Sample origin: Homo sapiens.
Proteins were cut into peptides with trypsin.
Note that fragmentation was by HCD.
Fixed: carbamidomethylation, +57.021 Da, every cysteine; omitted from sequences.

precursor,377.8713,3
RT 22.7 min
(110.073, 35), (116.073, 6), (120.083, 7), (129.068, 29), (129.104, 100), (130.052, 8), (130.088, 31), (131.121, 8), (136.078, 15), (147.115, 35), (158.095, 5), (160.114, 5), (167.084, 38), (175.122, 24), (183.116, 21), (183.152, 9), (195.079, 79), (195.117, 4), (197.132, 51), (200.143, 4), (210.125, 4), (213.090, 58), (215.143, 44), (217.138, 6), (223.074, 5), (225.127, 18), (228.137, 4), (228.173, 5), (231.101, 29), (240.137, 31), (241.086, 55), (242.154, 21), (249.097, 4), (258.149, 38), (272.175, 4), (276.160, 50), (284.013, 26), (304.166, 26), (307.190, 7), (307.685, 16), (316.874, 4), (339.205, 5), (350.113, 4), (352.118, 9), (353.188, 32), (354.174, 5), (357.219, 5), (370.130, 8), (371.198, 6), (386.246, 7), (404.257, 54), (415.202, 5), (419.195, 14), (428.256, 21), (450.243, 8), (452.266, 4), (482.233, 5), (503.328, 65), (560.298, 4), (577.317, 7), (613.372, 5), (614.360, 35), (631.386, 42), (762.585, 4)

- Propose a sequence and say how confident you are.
  EEELQVKEK - 99%

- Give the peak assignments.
  129.104 y(1)-H2O
130.088 y(1)-NH3
147.115 y(1)
231.101 a(2)
241.086 b(2)-H2O
258.149 y(2)-H2O
276.160 y(2)
307.190 y(5)-H2O++
307.685 y(5)-NH3++
339.205 internal VKE-H2O
353.188 internal ELQ-H2O
357.219 internal VKE
370.130 b(3)-H2O
371.198 internal ELQ
386.246 y(3)-H2O
404.257 y(3)
428.256 y(7)-H2O++
503.328 y(4)
613.372 y(5)-H2O
614.360 y(5)-NH3
631.386 y(5)

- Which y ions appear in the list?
  y1, y2, y3, y4 and y5.

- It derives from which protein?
  Butyrophilin subfamily 2 member A1 (BTN2A1, Q7KYR7), residues 305 to 313.